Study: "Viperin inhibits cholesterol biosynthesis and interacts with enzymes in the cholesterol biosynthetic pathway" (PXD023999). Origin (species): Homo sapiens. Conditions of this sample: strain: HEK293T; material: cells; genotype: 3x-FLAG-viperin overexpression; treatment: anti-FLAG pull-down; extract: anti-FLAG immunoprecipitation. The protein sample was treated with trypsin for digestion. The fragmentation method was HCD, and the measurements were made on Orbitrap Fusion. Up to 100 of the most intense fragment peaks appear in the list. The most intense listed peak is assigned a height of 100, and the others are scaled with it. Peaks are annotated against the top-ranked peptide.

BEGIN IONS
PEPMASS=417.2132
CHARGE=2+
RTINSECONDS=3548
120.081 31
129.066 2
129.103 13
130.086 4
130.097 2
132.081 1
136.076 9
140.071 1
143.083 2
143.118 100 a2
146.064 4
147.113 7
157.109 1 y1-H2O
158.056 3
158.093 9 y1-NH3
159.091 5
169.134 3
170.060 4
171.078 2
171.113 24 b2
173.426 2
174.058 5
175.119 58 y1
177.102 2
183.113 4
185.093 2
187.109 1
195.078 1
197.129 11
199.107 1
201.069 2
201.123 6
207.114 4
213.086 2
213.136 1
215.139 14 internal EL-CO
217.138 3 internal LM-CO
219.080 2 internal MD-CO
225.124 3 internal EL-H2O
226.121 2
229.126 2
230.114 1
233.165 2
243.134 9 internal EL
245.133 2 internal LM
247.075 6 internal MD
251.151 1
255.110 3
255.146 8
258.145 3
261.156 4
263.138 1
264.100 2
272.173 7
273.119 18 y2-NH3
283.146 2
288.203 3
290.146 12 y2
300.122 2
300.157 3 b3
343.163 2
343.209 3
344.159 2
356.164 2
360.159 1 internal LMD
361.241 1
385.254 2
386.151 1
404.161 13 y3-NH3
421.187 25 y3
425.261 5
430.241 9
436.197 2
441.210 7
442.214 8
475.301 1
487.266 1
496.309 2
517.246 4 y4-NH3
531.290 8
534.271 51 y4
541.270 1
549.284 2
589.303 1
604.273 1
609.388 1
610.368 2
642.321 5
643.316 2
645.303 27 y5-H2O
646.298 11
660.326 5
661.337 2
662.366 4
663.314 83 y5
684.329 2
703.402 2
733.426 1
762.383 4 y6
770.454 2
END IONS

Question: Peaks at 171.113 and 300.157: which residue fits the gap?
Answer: Gap of 129.044 observed, consistent with residue mass 129.043 for glutamate (E).

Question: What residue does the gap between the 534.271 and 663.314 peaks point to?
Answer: The difference is 129.043, which corresponds to glutamate (E), residue mass 129.043.

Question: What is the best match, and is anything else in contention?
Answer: AVELMDR
Confidence: high, 99%

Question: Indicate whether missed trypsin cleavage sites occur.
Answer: Zero missed sites.

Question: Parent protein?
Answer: Cytoskeleton-associated protein 5 (CKAP5, Q14008), residues 626 to 632.